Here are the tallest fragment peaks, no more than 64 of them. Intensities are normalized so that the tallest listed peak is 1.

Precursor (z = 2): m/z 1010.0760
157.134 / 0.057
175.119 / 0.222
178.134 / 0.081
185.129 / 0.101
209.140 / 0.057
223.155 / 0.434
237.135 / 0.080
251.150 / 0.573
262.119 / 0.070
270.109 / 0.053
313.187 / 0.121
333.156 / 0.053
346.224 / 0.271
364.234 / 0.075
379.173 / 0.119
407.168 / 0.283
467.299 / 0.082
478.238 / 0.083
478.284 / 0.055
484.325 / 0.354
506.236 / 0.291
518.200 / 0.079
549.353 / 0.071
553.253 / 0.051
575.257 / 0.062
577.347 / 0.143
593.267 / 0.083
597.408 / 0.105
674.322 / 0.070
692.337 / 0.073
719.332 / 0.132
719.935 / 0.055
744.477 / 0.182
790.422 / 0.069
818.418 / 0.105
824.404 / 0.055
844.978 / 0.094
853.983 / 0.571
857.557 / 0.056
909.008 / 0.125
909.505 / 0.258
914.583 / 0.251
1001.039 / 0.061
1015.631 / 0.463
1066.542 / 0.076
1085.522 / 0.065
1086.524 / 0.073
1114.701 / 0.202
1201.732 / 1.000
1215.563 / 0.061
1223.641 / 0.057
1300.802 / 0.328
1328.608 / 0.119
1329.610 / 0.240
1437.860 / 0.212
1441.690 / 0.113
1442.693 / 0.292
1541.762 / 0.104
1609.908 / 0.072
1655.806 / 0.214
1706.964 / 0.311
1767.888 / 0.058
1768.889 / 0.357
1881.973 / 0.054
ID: IAQPGDHVSVTGIFLPVLR - 99%
Mods: none
Elemental formula: C93H151N25O25
Mass error: +3.0 ppm
Explained intensity: 58%
Protein: DNA replication licensing factor MCM7 (Mcm7, Q61881)
Location: 264-282
Precursor neutral mass: 2018.137 Da
Order not shown by the fragments: I1-A2, G5-D6, P16-L18
Assignments: [(175.119, "y1"), (484.325, "y4"), (597.408, "y5"), (744.477, "y6"), (857.557, "y7"), (914.583, "y8"), (1015.631, "y9"), (1114.701, "y10"), (1201.732, "y11"), (1300.802, "y12"), (1437.860, "y13"), (1609.908, "y15"), (1706.964, "y16"), (853.983, "y16 2+"), (185.129, "b2"), (313.187, "b3"), (818.418, "b8"), (467.299, "y4-NH3"), (844.978, "y16-H2O 2+"), (909.008, "y17-H2O 2+"), (909.505, "y17-NH3 2+"), (157.134, "a2"), (790.422, "a8"), (209.140, "internal HV-CO"), (237.135, "internal HV"), (270.109, "internal PGD"), (407.168, "internal PGDH"), (506.236, "internal PGDHV"), (593.267, "internal PGDHVS")]

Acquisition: Taxonomy: Mus musculus. Conditions of this sample: genotype: wild type. Proteins were subjected to digestion with trypsin. The spectra were recorded with HCD fragmentation.